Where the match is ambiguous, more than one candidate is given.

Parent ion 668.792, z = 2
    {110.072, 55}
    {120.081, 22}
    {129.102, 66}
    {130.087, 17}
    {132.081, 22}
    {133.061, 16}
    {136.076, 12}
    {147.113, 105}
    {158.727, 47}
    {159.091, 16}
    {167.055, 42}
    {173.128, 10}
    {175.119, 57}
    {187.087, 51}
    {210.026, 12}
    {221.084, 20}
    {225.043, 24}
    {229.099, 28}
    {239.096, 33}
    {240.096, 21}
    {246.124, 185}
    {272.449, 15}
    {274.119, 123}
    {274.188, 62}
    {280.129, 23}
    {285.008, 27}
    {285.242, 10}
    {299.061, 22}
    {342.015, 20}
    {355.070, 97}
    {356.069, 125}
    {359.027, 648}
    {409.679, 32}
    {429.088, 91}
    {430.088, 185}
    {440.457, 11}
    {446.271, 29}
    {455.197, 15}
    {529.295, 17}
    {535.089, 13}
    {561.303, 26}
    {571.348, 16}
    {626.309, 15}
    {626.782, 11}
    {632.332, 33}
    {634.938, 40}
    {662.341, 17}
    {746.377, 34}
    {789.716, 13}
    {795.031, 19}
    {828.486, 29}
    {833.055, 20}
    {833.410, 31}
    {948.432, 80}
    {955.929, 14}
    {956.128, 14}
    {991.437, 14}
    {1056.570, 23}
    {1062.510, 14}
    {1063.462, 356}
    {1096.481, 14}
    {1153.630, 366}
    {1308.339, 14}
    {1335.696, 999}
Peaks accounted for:
175.119 → y1 +R
446.271 → y4 +TGL
561.303 → y5 +D
632.332 → y6 +A
746.377 → y7 +N
833.410 → y8 +S
948.432 → y9 +D
1063.462 → y10 +D
274.119 → b2 +SW
246.124 → a2
159.091 → immonium W
Top candidate: SWDDSNADTGLR
Probability: 0.99
Close rivals: -
Modified residues: none | Chemical formula: C54H81N17O23 | Theoretical neutral mass: 1335.5691 Da | Matched intensity: 21% | Bonds covered: 8 of 11 | From protein: Isoform 2 of ER lumen protein-retaining receptor 3 (KDELR3, O43731-2) | Residues: 204-215 | Species: Homo sapiens | Precursor neutral mass: 1335.569 Da

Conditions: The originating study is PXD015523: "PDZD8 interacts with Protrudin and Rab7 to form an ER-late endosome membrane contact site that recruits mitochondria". The sample originates from Homo sapiens. Sample conditions: strain: HCT116; material: cells; treatment: DSP crosslinking; extract: immunoprecipitation, on-bead tryptic digest. Protease used: trypsin. Run on Q Exactive Plus. Multiply charged fragments may be listed at their singly charged m/z, since the data were charge-deconvoluted.